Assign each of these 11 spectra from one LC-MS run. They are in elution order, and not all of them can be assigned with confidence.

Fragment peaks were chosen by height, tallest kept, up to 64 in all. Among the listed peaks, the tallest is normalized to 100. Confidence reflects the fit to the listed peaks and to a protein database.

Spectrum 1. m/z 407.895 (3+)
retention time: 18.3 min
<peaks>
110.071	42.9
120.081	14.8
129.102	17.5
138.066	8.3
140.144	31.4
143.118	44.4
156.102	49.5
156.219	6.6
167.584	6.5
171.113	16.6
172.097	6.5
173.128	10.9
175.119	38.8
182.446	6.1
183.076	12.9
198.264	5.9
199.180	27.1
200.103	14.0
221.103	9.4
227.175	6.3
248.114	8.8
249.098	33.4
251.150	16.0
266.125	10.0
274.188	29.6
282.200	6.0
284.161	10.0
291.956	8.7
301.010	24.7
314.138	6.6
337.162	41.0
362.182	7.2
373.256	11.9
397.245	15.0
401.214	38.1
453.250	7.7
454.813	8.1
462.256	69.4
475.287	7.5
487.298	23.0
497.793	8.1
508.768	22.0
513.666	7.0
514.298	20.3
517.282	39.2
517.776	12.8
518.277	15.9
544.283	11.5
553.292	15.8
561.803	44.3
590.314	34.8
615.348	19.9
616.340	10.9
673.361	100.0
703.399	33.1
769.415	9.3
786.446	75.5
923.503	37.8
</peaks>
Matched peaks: 110.071 imm(H), 143.118 a2+, 171.113 b2+, 175.119 y1+, 200.103 int AQ, 251.150 int HL, 266.125 int QH, 274.188 y2+, 337.162 int AQH, 373.256 y3+, 453.250 y8-H2O++, 462.256 y8++, 487.298 y4+, 517.282 y9-H2O++, 517.776 y9-NH3++, 518.277 y9-NH3++ M+1, 553.292 y10-NH3++, 561.803 y10++, 616.340 y5+, 673.361 y6+, 769.415 y7-NH3+, 786.446 y7+, 923.503 y8+
Best match: VAQHLGENVVR [0.99]

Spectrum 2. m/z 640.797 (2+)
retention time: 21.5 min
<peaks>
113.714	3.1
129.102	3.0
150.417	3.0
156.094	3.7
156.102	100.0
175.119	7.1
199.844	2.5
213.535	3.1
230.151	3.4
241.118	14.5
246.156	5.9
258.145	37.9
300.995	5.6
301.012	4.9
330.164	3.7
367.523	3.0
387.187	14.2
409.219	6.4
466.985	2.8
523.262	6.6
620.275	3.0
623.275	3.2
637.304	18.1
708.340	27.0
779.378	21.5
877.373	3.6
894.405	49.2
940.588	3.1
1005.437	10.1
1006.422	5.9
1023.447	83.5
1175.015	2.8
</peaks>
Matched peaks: 175.119 y1+, 230.151 a2+, 241.118 b2-NH3+, 246.156 y2+, 258.145 b2+, 330.164 int K[Lactyl]E, 387.187 b3+, 409.219 y3+, 523.262 y4+, 620.275 y5-NH3+, 637.304 y5+, 708.340 y6+, 779.378 y7+, 877.373 y8-NH3+, 894.405 y8+, 1005.437 y9-H2O+, 1006.422 y9-NH3+, 1023.447 y9+
Best match: GK[Lactyl]EDAANNYAR [0.90]

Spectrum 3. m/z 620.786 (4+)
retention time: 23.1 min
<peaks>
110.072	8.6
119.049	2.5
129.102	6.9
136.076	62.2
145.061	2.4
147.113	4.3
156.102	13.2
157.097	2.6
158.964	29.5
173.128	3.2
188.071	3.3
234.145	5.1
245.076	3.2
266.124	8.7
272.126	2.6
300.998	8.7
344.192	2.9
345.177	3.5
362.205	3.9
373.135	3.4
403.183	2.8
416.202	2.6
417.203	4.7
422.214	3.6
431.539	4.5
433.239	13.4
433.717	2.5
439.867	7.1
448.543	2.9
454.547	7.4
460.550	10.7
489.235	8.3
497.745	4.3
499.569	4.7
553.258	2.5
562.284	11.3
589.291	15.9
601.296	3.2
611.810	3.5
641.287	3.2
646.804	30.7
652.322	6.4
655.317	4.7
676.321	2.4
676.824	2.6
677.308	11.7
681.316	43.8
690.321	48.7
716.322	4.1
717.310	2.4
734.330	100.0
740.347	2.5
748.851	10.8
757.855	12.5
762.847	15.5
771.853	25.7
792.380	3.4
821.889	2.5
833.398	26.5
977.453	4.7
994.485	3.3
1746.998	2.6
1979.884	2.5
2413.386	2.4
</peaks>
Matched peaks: 129.102 y1-H2O+, 136.076 imm(Y), 147.113 y1+, 157.097 int VG, 234.145 y2+, 245.076 int DE, 272.126 int VGD, 344.192 y3-H2O+, 345.177 y3-NH3+, 362.205 y3+, 373.135 int GDEA, 403.183 int K[Lactyl]DS, 417.203 y8++, 433.239 y4+, 562.284 y5+, 677.308 y6+, 690.321 b6-H2O+, 716.322 y7-H2O+, 717.310 y7-NH3+, 734.330 y7+, 833.398 y8+
Best match: YQGIM[Oxidation]VGMGQK[Lactyl]DSYVGDEAQSK as its M+1 isotope [0.25]; YQGIMVGM[Oxidation]GQK[Lactyl]DSYVGDEAQSK as its M+1 isotope [0.15]; none of these [0.60]

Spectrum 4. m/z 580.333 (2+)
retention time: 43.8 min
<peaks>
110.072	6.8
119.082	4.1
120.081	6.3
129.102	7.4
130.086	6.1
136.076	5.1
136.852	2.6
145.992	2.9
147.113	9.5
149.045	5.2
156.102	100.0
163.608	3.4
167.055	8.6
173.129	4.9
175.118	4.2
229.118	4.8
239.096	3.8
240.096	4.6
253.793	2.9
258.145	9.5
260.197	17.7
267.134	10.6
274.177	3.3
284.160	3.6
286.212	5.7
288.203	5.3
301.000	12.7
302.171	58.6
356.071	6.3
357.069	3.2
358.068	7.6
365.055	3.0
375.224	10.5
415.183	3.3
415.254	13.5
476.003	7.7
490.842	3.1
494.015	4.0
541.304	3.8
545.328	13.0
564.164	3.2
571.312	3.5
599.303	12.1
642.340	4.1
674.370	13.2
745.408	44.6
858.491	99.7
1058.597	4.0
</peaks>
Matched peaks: 129.102 y1-H2O+, 130.086 y1-NH3+, 147.113 y1+, 229.118 int LD, 260.197 y2+, 274.177 a2+, 284.160 b2-H2O+, 302.171 b2+, 375.224 y3+, 415.183 int EGLD, 415.254 b3+, 545.328 y5+, 674.370 y6+, 745.408 y7+, 858.491 y8+
Best match: TK[Lactyl]LAEGLDLK [0.90]

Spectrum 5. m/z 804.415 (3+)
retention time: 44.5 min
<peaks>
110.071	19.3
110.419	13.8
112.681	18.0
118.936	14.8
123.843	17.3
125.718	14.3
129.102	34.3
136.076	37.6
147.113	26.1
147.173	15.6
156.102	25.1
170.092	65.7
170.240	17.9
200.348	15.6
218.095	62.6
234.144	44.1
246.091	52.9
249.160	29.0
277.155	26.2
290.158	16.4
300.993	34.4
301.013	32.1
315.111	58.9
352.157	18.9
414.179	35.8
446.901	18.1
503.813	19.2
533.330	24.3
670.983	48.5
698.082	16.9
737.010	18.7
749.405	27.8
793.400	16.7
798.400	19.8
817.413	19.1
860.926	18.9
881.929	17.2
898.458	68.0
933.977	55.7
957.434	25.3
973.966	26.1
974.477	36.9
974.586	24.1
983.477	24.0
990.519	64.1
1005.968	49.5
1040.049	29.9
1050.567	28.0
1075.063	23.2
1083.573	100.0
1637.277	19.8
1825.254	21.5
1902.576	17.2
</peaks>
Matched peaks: 110.071 imm(H), 129.102 y1-H2O+, 147.113 y1+, 218.095 a2+, 234.144 y2+, 246.091 b2+, 315.111 b3-H2O+, 414.179 b4-H2O+, 533.330 y5+, 749.405 y7+, 798.400 parent-H2O+++, 898.458 y16++, 933.977 y17++, 974.477 b18-H2O++, 983.477 b18++, 990.519 y18++, 1040.049 y19++, 1050.567 y10+, 1075.063 y20-NH3++, 1083.573 y20++
Best match: NMSVIAHVDHGK[Lactyl]STLTDSLVSK [0.70]; none of these [0.30]

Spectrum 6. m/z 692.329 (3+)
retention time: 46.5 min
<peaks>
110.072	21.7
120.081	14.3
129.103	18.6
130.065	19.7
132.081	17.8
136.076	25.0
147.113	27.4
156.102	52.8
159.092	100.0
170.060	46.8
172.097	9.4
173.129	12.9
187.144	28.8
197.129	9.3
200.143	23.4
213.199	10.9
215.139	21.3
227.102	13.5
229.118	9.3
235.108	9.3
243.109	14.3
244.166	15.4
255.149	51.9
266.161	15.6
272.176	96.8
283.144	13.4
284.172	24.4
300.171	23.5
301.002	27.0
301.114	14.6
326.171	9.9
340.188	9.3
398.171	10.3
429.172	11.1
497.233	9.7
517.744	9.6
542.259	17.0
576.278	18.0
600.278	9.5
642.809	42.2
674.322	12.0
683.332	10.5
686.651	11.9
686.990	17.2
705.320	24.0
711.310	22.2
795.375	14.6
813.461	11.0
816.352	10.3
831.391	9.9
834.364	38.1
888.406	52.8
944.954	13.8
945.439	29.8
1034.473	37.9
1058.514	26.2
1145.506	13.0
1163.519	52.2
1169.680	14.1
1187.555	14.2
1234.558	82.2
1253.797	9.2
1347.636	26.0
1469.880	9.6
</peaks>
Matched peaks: 110.072 imm(H), 129.103 y1-H2O+, 136.076 imm(Y), 147.113 y1+, 159.092 imm(W), 229.118 int LD, 243.109 int NQ, 266.161 y2-H2O+, 272.176 a2+, 284.172 y2+, 300.171 b2+, 301.114 int DAN, 429.172 int DANQ, 517.744 y7++, 576.278 y4+, 600.278 b5+, 674.322 y10++, 686.651 parent-NH3+++, 686.990 parent-NH3+++ M+1, 705.320 y5+, 711.310 b6-NH3+, 795.375 y12++, 816.352 y6-H2O+, 834.364 y6+, 888.406 y14++, 944.954 y15++, 1034.473 y7+, 1145.506 y8-H2O+, 1163.519 y8+, 1234.558 y9+, 1347.636 y10+
Best match: WLDANQLAEK[Lactyl]EEYEHK [0.90]

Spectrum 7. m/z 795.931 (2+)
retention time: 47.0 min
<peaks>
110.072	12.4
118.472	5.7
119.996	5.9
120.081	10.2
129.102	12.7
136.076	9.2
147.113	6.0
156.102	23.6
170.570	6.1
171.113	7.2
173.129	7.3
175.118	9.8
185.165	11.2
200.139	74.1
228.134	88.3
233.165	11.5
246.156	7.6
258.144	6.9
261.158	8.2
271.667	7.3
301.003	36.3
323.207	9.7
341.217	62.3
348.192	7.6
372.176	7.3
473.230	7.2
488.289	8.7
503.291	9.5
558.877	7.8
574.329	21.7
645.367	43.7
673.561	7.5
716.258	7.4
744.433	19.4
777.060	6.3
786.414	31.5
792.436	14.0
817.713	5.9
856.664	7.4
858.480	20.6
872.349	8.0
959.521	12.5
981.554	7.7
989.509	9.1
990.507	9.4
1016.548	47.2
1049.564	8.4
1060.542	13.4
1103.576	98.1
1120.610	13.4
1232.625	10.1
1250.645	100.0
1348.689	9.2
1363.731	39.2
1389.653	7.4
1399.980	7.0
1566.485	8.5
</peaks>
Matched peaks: 120.081 imm(F), 171.113 int VA, 175.118 y1+, 200.139 a2+, 228.134 b2+, 233.165 int LF-CO, 246.156 y2+, 258.144 int GK[Lactyl], 261.158 int LF, 323.207 b3-H2O+, 341.217 b3+, 348.192 int LFS, 488.289 b4+, 503.291 y4+, 574.329 y5+, 645.367 y6+, 744.433 y7+, 858.480 y8+, 959.521 y9+, 1016.548 y10+, 1103.576 y11+, 1232.625 y12-H2O+, 1250.645 y12+, 1363.731 y13+
Best match: NILFSGTNVAAGK[Lactyl]AR [0.90]

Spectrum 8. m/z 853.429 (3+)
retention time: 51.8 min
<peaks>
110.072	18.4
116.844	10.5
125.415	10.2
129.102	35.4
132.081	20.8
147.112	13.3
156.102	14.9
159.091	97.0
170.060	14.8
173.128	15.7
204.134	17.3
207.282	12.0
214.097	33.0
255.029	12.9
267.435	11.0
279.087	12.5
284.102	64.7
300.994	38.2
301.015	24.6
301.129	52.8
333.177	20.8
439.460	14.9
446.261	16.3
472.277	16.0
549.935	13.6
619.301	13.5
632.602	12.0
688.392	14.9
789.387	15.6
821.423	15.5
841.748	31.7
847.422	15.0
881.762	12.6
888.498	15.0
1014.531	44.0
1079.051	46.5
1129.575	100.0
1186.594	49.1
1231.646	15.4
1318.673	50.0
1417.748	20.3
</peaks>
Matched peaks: 110.072 imm(H), 129.102 y1-H2O+, 147.112 y1+, 159.091 imm(W), 204.134 y2+, 284.102 b2-NH3+, 301.129 b2+, 333.177 y3+, 446.261 y4+, 688.392 y6+, 821.423 y17++, 847.422 parent-H2O+++, 888.498 y8+, 1014.531 y20++, 1079.051 y21++, 1129.575 y22++, 1186.594 y23++, 1231.646 y13+, 1318.673 y14+, 1417.748 y15+
Best match: WNTESK[Lactyl]VSHVSTGGGASLELLEGK [0.85]; none of these [0.15]

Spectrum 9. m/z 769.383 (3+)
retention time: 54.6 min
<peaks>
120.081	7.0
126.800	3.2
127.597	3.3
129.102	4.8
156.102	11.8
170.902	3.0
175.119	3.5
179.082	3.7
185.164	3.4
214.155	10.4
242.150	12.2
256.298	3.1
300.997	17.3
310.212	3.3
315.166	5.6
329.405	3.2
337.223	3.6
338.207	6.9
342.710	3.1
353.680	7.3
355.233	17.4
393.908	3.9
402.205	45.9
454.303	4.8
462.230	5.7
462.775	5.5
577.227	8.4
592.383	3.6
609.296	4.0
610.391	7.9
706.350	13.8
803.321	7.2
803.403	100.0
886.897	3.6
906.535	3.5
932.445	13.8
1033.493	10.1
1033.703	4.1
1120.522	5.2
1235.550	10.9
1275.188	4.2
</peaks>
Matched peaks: 120.081 imm(F), 175.119 y1+, 214.155 a2+, 242.150 b2+, 337.223 b3-H2O+, 338.207 b3-NH3+, 353.680 y6++, 355.233 b3+, 402.205 y7++, 454.303 b4+, 462.230 y4+, 592.383 b6-H2O+, 609.296 y5+, 610.391 b6+, 706.350 y6+, 803.403 y7+, 932.445 y8+, 1033.493 y9+, 1120.522 y10+, 1235.550 y11+
Best match: QLIVGVN[Deamidated]K[hydroxyisobutyryl]MDSTEPPFSEAR as its M+1 isotope [0.90]

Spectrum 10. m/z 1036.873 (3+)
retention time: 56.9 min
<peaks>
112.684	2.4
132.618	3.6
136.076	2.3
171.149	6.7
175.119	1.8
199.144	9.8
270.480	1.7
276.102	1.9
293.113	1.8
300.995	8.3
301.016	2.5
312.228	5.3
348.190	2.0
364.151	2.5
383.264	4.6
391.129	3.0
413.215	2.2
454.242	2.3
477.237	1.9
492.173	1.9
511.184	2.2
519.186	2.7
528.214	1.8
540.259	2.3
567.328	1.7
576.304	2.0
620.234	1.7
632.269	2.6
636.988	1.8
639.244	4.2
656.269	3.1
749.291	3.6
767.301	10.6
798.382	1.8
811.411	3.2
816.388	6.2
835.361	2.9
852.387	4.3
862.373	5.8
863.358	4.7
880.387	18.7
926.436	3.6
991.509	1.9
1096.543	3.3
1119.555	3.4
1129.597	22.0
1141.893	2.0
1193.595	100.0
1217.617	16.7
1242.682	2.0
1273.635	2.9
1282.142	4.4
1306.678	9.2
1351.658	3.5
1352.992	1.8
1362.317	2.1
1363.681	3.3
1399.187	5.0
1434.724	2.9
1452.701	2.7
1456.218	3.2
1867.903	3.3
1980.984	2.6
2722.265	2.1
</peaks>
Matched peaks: 136.076 imm(Y), 171.149 a2+, 199.144 b2+, 293.113 int YE, 312.228 b3+, 348.190 int IAY, 364.151 int AYE, 383.264 b4+, 413.215 y3+, 454.242 int PVWA, 477.237 int IAYE, 540.259 y9-NH3++, 567.328 int PVWAI, 1096.543 y9+, 1119.555 y20++, 1193.595 y10+, 1217.617 y22++, 1273.635 y23-NH3++, 1282.142 y23++, 1351.658 y12+, 1363.681 y24++, 1399.187 y25++, 1452.701 y13+, 1867.903 y17+, 1980.984 y18+
Best match: VVIAYEPVWAIGTGK[Lactyl]TASPQQAQEVHEK [0.35]; none of these [0.65]

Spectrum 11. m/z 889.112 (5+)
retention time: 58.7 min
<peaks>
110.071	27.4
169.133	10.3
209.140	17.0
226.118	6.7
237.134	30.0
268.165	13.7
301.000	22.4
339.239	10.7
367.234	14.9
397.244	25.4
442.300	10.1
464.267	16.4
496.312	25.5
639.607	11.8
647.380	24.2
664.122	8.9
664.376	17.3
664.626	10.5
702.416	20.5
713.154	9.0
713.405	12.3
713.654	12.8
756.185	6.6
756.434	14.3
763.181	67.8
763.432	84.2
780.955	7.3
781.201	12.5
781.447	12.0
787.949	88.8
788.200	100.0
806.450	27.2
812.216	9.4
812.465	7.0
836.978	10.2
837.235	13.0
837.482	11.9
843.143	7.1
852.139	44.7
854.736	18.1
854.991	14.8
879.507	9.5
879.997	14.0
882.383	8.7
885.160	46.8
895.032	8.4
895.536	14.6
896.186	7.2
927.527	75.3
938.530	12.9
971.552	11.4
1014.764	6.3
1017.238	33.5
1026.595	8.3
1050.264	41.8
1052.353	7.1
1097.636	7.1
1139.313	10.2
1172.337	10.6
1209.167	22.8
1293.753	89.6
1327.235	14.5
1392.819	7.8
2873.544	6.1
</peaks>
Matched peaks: 110.071 imm(H), 209.140 a2+, 226.118 int PQ, 237.134 b2+, 268.165 int PVA, 367.234 int PVAV, 397.244 int PVK[Lactyl], 442.300 y4+, 496.312 int VPVK[Lactyl], 647.380 y12++, 664.376 int PVDRPV, 702.416 y6+, 806.450 b22+++, 852.139 b23+++, 885.160 b24+++, 895.032 y16++, 895.536 y16++ M+1, 927.527 y8+, 1017.238 b27+++, 1026.595 y9+, 1050.264 b28+++, 1097.636 y10+, 1139.313 b31+++, 1172.337 b32+++, 1209.167 b22++, 1293.753 y12+, 1327.235 b24++, 1392.819 y13+
Best match: HVQVPVDRPVAVPVDRPVPYPVHVPVK[Lactyl]VPVAVPQPYPVVK [0.35]; none of these [0.65]

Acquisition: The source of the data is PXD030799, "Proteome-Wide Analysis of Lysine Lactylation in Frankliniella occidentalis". The origin of the sample is Frankliniella sp. BIOUG14947-G11. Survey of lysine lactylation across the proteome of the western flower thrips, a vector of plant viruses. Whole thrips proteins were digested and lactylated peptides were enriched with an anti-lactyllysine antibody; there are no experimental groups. Whole thrips ground in liquid nitrogen, urea lysis, TCA precipitation, trypsin digestion, anti-L-lactyllysine antibody immunoaffinity enrichment; nanoLC reversed-phase C18, 60 min gradient, Orbitrap data-dependent MS/MS (HCD). Experimental condition: material: whole insect; extract: anti-lactyllysine immunoaffinity enrichment. Protein digestion was performed with trypsin. Mass spectrometer: Q Exactive HF. Fragmentation method: HCD.